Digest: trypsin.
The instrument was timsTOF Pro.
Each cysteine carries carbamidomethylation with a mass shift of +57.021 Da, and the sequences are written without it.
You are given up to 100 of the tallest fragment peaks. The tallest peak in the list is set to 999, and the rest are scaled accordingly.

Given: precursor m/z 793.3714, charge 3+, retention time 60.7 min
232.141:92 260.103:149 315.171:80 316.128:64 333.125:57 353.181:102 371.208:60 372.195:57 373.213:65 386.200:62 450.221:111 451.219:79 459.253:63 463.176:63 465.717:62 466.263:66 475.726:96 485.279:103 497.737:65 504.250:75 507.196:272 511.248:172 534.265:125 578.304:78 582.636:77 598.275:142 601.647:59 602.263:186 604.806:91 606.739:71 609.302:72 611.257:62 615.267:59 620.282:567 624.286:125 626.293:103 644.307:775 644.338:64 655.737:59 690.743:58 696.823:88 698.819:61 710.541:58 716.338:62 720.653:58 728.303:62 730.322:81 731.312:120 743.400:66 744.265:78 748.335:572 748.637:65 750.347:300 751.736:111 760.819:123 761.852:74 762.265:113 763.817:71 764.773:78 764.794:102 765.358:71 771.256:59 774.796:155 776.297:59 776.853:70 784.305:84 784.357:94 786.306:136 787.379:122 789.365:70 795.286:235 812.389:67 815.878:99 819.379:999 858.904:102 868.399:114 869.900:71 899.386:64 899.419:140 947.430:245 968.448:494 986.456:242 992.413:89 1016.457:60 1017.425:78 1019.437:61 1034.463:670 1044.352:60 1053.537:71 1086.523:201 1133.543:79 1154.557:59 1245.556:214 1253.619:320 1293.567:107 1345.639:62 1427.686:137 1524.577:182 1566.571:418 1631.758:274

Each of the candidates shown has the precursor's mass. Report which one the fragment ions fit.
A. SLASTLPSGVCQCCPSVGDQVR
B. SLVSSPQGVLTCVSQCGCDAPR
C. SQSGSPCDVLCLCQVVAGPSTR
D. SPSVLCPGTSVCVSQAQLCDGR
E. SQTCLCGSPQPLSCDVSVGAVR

D fits best. Matched b and y ions stand at 0 for A, 0 for B, 0 for C, 14 for D and 0 for E.

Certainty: 0.99
Fragment ions: {"y2": 232.141, "y4": 507.196, "y5": 620.282, "y6": 748.335, "y7": 819.379, "y8": 947.430, "y9": 1034.463, "y10": 1133.543, "y11": 1293.567, "y12++": 696.823, "b6": 644.307, "b9": 899.419, "b10": 986.456, "b12": 1245.556, "y5-H2O": 602.263, "y6-H2O": 730.322, "y6-NH3": 731.312, "y8-NH3++": 465.717, "y9-H2O": 1016.457, "y9-NH3": 1017.425, "y16-H2O++": 858.904, "b4-H2O": 353.181, "b5-H2O": 466.263, "b6-H2O": 626.293, "b10-H2O": 968.448, "precursor-H2O+++": 787.379, "internal VSQA": 386.200}